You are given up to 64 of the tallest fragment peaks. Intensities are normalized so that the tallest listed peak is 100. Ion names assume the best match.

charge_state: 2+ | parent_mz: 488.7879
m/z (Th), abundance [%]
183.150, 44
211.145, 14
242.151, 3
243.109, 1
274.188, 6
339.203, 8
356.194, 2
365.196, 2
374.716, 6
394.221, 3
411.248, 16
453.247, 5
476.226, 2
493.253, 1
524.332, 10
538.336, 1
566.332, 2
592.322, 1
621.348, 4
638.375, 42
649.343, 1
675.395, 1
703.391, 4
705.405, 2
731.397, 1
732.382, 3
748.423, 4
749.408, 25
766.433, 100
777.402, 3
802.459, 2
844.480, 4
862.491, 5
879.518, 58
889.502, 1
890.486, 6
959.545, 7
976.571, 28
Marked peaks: 183.150: a2, 211.145: b2, 242.151: int(LQ), 243.109: int(QN), 274.188: y2, 339.203: b3, 356.194: int(LQN), 365.196: int(NIH), 394.221: y3-17, 411.248: y3, 453.247: b4, 493.253: int(QNIH), 524.332: y4, 538.336: a5, 566.332: b5, 621.348: y5-17, 638.375: y5, 675.395: a6, 703.391: b6, 749.408: y6-17, 766.433: y6, 802.459: b7, 862.491: y7-17, 879.518: y7, 976.571: prec
Hits:
1. PLQNIHVR [0.99]
Modified residues: none | Molecular formula: C43H73N15O11 | Calculated monoisotopic mass: 975.5614 Da | Precursor error: -0.2 ppm | Observed mass: 975.561 Da | Specificity: one end was not made by the enzyme

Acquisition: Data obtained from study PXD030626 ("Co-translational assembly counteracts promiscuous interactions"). Sample species: Saccharomyces cerevisiae. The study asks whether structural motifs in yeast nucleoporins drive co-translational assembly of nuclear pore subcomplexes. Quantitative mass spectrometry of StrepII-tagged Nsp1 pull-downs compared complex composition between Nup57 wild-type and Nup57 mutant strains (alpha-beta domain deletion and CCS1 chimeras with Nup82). Sample details: material: affinity pull-down eluate. Digestion: trypsin. Tandem mass spectra were obtained on Orbitrap Fusion Lumos. Fragments with a clear isotope pattern were recalculated as singly charged ions.